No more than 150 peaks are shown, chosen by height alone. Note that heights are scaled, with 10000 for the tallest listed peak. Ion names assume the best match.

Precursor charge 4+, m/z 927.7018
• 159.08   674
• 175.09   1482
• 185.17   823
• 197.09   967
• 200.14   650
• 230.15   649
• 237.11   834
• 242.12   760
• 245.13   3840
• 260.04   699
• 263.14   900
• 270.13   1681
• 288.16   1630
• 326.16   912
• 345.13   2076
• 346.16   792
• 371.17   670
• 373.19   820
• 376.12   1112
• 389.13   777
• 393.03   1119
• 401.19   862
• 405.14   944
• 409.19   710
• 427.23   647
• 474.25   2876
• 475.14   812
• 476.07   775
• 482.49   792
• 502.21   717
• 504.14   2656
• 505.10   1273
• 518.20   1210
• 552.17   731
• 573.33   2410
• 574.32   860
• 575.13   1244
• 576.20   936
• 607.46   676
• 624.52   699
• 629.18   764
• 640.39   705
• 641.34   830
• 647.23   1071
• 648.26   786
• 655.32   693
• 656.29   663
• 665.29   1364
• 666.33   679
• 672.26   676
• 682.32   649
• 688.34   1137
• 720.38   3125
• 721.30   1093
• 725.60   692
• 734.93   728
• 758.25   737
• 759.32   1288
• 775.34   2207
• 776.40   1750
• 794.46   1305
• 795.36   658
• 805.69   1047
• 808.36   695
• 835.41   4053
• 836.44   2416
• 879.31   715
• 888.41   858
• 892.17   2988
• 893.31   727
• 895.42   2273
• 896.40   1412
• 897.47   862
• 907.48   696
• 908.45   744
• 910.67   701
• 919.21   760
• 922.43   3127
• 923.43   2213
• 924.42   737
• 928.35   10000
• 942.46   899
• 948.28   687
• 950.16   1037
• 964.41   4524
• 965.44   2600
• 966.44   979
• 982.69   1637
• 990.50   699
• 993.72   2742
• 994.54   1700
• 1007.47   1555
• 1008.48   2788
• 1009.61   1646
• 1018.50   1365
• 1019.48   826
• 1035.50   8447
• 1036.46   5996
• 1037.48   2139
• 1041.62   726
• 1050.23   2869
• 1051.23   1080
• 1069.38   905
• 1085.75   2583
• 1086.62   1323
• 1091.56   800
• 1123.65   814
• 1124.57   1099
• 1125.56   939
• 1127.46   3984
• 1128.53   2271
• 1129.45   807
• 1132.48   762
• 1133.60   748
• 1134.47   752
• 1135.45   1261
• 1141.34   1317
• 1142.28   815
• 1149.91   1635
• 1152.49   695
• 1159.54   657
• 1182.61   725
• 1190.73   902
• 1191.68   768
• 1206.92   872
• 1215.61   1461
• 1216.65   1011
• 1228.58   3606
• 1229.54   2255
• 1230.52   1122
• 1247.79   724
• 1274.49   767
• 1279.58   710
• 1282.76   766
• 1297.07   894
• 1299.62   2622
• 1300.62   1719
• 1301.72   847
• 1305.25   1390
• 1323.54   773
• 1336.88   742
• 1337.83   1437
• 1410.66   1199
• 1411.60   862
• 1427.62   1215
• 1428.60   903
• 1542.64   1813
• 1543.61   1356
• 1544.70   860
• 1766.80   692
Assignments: 175.09 -> y1 +R | 288.16 -> y2 +L | 345.13 -> y3 +G | 474.25 -> y4 +E | 573.33 -> y5 +V | 720.38 -> y6 +F | 835.41 -> y7 +D | 964.41 -> y8 +E | 1127.46 -> y9 +Y | 1228.58 -> y10 +T | 1299.62 -> y11 +A | 1427.62 -> y12 +Q | 1542.64 -> y13 +D | 950.16 -> y16(2+) +NNK | 993.72 -> y17(2+) +S | 1050.23 -> y18(2+) +I | 1085.75 -> y19(2+) +A | 242.12 -> b2 +KI | 371.17 -> b3 +E | 647.23 -> b5 +FE | 775.34 -> b6 +Q | 922.43 -> b7 +F | 1035.50 -> b8 +L | 1410.66 -> b11 +PMM(ox) | 270.13 -> y2-H2O | 1018.50 -> b8-NH3 | 518.20 -> b4 or b8(2+) | 475.14 -> y4 isotope | 574.32 -> y5 isotope | 721.30 -> y6 isotope | 836.44 -> y7 isotope | 923.43 -> b7 isotope | 965.44 -> y8 isotope | 1036.46 -> b8 isotope | 1128.53 -> y9 isotope | 1229.54 -> y10 isotope | 1300.62 -> y11 isotope | 1411.60 -> b11 isotope | 1428.60 -> y12 isotope | 1543.61 -> y13 isotope
Candidate: KIEFEQFLPMM(ox)QAISNNKDQATYEDFVEGLR (confidence 50%) / KIEFEQFLPM(ox)MQAISNNKDQATYEDFVEGLR (confidence 45%)
The doubt is over which residue is modified.
Source protein: Myosin light chain 1/3, skeletal muscle isoform (MYL1, P05976)
Taxon: Homo sapiens
Observed mass: 3706.778 Da

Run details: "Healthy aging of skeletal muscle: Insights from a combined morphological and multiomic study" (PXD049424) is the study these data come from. Sample: Homo sapiens. Conditions of this sample: material: skeletal muscle biopsy; clinical group: healthy (no neuromuscular disorder); extract: whole tissue protein lysate, tryptic digest. Proteolytic enzyme: trypsin. Instrument used: Orbitrap Fusion Lumos. Fragmentation used: HCD. MS2 resolution: low (0.5 m/z tolerance).